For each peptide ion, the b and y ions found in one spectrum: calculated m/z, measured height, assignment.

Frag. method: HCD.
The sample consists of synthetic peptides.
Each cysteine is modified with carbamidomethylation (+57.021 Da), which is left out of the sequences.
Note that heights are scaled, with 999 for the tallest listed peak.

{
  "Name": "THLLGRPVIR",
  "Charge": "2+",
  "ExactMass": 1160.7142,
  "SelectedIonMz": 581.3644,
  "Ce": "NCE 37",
  "ms2": {"175.12": [724, "y1"], "239.11": [999, "b2"], "288.20": [25, "y2"], "352.20": [450, "b3"], "405.77": [50, "y7++"], "462.31": [75, "y8++"], "465.28": [50, "b4"], "484.32": [250, "y4"], "530.84": [175, "y9++"], "678.40": [75, "b6"], "697.45": [75, "y6"], "810.53": [125, "y7"], "874.53": [50, "b8"], "923.61": [75, "y8"], "987.61": [100, "b9"]}
}

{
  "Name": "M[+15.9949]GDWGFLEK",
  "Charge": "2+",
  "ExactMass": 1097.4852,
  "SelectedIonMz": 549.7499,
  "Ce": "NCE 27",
  "ms2": {"147.11": [370, "y1"], "205.06": [490, "b2"], "276.16": [360, "y2"], "320.09": [470, "b3"], "389.24": [360, "y3"], "390.21": [60, "y6++"], "447.72": [10, "y7++"], "506.17": [100, "b4"], "536.31": [180, "y4"], "563.19": [70, "b5"], "593.33": [999, "y5"], "710.26": [100, "b6"], "779.41": [879, "y6"], "823.34": [80, "b7"], "894.44": [460, "y7"], "951.46": [679, "y8"]}
}

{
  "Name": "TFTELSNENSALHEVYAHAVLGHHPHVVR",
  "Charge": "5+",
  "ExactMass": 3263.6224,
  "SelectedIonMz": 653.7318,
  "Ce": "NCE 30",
  "ms2": {"175.12": [140, "y1"], "249.12": [639, "b2"], "255.66": [40, "y4++"], "274.19": [30, "y2"], "304.19": [320, "y5++"], "350.17": [120, "b3"], "372.72": [150, "y6++"], "373.26": [40, "y3"], "441.25": [40, "y7++"], "453.59": [90, "y12+++"], "469.76": [100, "y8++"], "477.27": [30, "y13+++"], "479.21": [40, "b4"], "510.31": [100, "y4"], "526.30": [130, "y9++"], "575.83": [260, "y10++"], "607.37": [999, "y5"], "607.66": [40, "y16+++"], "611.35": [390, "y11++"], "653.35": [839, "y17+++"], "679.88": [150, "y12++"], "691.04": [100, "y18+++"], "714.72": [150, "y19+++"], "715.40": [170, "y13++"], "743.73": [280, "y20+++"], "744.43": [300, "y6"], "781.75": [280, "y21+++"], "796.93": [220, "y14++"], "824.76": [230, "y22+++"], "846.47": [220, "y15++"], "862.77": [290, "y23+++"], "881.49": [90, "y7"], "886.76": [40, "b24+++"], "891.78": [739, "y24+++"], "910.99": [260, "y16++"], "929.48": [440, "y25+++"], "938.51": [260, "y8"], "979.52": [300, "y17++"], "1036.06": [150, "y18++"], "1051.59": [210, "y9"], "1115.09": [50, "y20++"], "1150.66": [90, "y10"], "1172.11": [40, "y21++"], "1221.70": [50, "y11"]}
}

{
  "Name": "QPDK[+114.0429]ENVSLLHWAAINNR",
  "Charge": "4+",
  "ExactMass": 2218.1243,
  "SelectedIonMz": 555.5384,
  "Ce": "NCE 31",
  "ms2": {"175.12": [30, "y1"], "258.65": [10, "y4++"], "289.16": [20, "y2"], "341.15": [30, "b3"], "403.20": [180, "y3"], "422.72": [10, "y7++"], "491.25": [350, "y8++"], "516.29": [110, "y4"], "547.80": [180, "y9++"], "587.33": [220, "y5"], "604.34": [200, "y10++"], "647.85": [999, "y11++"], "658.36": [350, "y6"], "665.34": [10, "y16+++"], "697.39": [180, "y12++"], "697.70": [20, "y17+++"], "754.41": [80, "y13++"], "818.93": [20, "y14++"], "844.44": [400, "y7"], "981.50": [100, "y8"], "1094.59": [10, "y9"]}
}

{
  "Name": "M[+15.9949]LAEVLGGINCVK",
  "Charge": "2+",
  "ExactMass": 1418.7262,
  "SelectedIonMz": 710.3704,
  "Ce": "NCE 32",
  "ms2": {"147.11": [70, "y1"], "246.18": [50, "y2"], "261.13": [999, "b2"], "332.16": [709, "b3"], "406.21": [190, "y3"], "461.21": [410, "b4"], "520.25": [330, "y4"], "560.27": [150, "b5"], "633.34": [60, "y5"], "673.36": [30, "b6"], "690.36": [230, "y6"], "747.38": [979, "y7"], "787.40": [20, "b8"], "860.47": [859, "y8"], "959.53": [400, "y9"], "1088.58": [400, "y10"], "1159.61": [480, "y11"], "1272.70": [40, "y12"]}
}

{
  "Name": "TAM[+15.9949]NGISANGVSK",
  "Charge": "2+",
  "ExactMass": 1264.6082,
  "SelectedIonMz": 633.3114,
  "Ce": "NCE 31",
  "ms2": {"147.11": [150, "y1"], "173.09": [160, "b2"], "234.14": [270, "y2"], "320.13": [110, "b3"], "390.23": [120, "y4"], "504.28": [140, "y5"], "547.27": [130, "y11++"], "575.31": [190, "y6"], "662.35": [999, "y7"], "775.43": [200, "y8"], "832.45": [420, "y9"], "946.50": [360, "y10"], "1093.53": [100, "y11"]}
}

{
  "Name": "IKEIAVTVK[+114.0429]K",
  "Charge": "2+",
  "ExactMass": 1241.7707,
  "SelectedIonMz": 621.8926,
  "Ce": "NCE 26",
  "ms2": {"147.11": [60, "y1"], "242.19": [290, "b2"], "371.23": [250, "b3"], "389.25": [140, "y2"], "484.31": [110, "b4"], "488.32": [70, "y3"], "555.35": [110, "b5"], "565.35": [430, "y9++"], "589.37": [300, "y4"], "654.42": [180, "b6"], "688.44": [280, "y5"], "755.47": [40, "b7"], "759.47": [519, "y6"], "854.53": [30, "b8"], "872.56": [360, "y7"], "1001.60": [999, "y8"], "1096.67": [70, "b9"]}
}

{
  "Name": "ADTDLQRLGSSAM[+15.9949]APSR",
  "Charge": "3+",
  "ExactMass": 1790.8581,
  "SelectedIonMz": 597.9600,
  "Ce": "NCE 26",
  "ms2": {"187.07": [318, "b2"], "288.12": [121, "b3"], "289.14": [99, "y5++"], "324.66": [99, "y6++"], "359.20": [230, "y3"], "368.18": [33, "y7++"], "400.70": [66, "b7++"], "403.15": [88, "b4"], "411.69": [66, "y8++"], "430.24": [274, "y4"], "457.24": [22, "b8++"], "516.23": [88, "b5"], "529.27": [66, "b10++"], "574.80": [296, "y11++"], "577.28": [395, "y5"], "608.30": [33, "b12++"], "638.82": [746, "y12++"], "644.29": [22, "b6"], "648.31": [143, "y6"], "695.37": [758, "y13++"], "735.35": [143, "y7"], "752.88": [702, "y14++"], "765.86": [746, "b15++"], "800.39": [55, "b7"], "803.40": [999, "y15++"], "822.38": [143, "y8"], "860.92": [241, "y16++"], "879.40": [176, "y9"], "970.50": [66, "b9"], "1057.53": [55, "b10"]}
}

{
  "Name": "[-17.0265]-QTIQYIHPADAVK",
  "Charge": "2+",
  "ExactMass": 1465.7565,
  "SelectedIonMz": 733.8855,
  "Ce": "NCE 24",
  "ms2": {"147.11": [310, "y1"], "246.18": [90, "y2"], "317.22": [270, "y3"], "326.17": [110, "b3"], "369.20": [30, "y7++"], "425.74": [10, "y8++"], "432.25": [60, "y4"], "454.23": [729, "b4"], "503.28": [60, "y5"], "507.27": [150, "y9++"], "571.30": [230, "y10++"], "575.78": [10, "b10++"], "600.34": [999, "y6"], "611.30": [20, "b11++"], "617.29": [739, "b5"], "627.85": [80, "y11++"], "730.38": [190, "b6"], "737.39": [989, "y7"], "850.48": [340, "y8"], "867.44": [410, "b7"], "1013.54": [250, "y9"], "1035.53": [20, "b9"], "1141.60": [40, "y10"], "1150.55": [130, "b10"], "1221.59": [100, "b11"], "1320.66": [170, "b12"]}
}

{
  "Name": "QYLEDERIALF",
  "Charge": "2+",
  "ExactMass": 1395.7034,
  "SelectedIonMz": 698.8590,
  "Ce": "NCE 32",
  "ms2": {"166.09": [340, "y1"], "279.17": [180, "y2"], "292.13": [240, "b2"], "405.21": [150, "b3"], "524.26": [10, "b8++"], "534.26": [10, "b4"], "559.78": [20, "b9++"], "616.32": [70, "b10++"], "619.39": [140, "y5"], "748.44": [689, "y6"], "863.46": [480, "y7"], "934.43": [30, "b7"], "992.50": [719, "y8"], "1047.51": [20, "b8"], "1105.59": [999, "y9"], "1118.55": [80, "b9"], "1231.63": [20, "b10"], "1268.65": [140, "y10"]}
}

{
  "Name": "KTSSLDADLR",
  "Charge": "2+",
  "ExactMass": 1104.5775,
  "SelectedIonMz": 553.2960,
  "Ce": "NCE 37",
  "ms2": {"175.12": [329, "y1"], "230.15": [91, "b2"], "288.20": [852, "y2"], "317.18": [23, "b3"], "403.23": [45, "y3"], "474.27": [500, "y4"], "589.29": [272, "y5"], "632.33": [23, "b6"], "702.38": [170, "y6"], "789.41": [284, "y7"], "818.39": [57, "b8"], "876.44": [999, "y8"], "977.49": [908, "y9"]}
}